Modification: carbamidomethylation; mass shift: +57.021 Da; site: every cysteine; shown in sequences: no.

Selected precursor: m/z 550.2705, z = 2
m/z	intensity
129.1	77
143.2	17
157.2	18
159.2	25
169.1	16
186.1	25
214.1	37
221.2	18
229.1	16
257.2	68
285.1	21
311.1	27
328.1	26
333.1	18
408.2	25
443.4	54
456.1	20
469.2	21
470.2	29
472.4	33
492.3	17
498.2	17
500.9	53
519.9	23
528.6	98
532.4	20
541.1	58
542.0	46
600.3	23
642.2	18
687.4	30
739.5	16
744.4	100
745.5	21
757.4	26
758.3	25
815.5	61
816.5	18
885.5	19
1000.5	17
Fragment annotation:
mz,ion
469.2,y5
600.3,y6 +M
687.4,y7 +S
744.4,y8 +G
815.5,y9 +A
408.2,y9^2
472.4,y11^2 +GA
1000.5,y12 +G
500.9,y12^2
157.2,b2 +VG
214.1,b3 +G
285.1,b4 +A
129.1,a2
257.2,a4
186.1,a3 or y2-H2O
541.1,prec-H2O^2
745.5,y8 M+1
816.5,y9 M+1
Candidate: VGGAAGSMAGHGK
Match probability: 99%
Other possibilities: n/a
Calculated monoisotopic mass: 1098.5240 Da; Precursor error: +2.2 ppm; Intensity explained: 54%; Cleavages seen: 8 of 12; Observed mass: 1098.526 Da; Termini: one end was not made by the enzyme

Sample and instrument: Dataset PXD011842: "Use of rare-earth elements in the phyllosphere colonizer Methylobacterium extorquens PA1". Species sampled: Methylorubrum extorquens PA1. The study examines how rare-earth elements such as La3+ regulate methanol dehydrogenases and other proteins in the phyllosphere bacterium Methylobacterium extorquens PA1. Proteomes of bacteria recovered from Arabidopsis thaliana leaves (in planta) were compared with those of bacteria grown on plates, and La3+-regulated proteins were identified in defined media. Sample conditions: strain: PA1; material: bacterial cells. Digest: trypsin. For these measurements the instrument was Orbitrap Fusion and fragmentation was done by HCD. MS2 resolution: low (0.5 m/z tolerance).